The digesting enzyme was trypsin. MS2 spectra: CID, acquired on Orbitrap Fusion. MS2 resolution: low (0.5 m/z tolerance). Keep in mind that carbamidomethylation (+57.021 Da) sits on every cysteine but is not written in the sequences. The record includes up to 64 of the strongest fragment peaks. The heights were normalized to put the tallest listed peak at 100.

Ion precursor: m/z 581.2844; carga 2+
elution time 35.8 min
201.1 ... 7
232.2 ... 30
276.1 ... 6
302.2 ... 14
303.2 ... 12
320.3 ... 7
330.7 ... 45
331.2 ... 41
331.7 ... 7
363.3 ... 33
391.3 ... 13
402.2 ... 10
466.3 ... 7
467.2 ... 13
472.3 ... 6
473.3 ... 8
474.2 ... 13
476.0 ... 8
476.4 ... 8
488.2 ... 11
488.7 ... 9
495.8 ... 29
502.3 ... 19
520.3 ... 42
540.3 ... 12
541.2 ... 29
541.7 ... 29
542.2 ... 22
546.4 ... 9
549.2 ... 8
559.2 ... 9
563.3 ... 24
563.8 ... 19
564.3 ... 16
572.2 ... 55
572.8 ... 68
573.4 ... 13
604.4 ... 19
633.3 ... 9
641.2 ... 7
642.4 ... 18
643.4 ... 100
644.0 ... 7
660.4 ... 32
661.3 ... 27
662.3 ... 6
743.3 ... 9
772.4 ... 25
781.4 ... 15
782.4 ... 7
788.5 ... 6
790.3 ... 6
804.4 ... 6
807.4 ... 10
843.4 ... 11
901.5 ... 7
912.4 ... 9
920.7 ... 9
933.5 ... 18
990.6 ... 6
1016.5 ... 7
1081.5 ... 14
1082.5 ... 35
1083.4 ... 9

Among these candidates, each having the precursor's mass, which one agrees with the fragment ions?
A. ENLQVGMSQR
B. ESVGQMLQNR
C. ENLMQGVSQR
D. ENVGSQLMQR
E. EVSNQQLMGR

Select E (EVSNQQLMGR). Matched b and y ion counts: 3 for A, 3 for B, 4 for C, 1 for D and 7 for E.

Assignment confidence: secure
Explained peaks:
mz,ion
201.1,a2
232.2,y2
363.3,y3
402.2,a4
467.2,y8^2
476.4,y4
540.3,b5-H2O
541.2,b5-NH3
572.2,precursor-H2O^2
604.4,y5
781.4,b7-H2O
912.4,b8-H2O
933.5,y8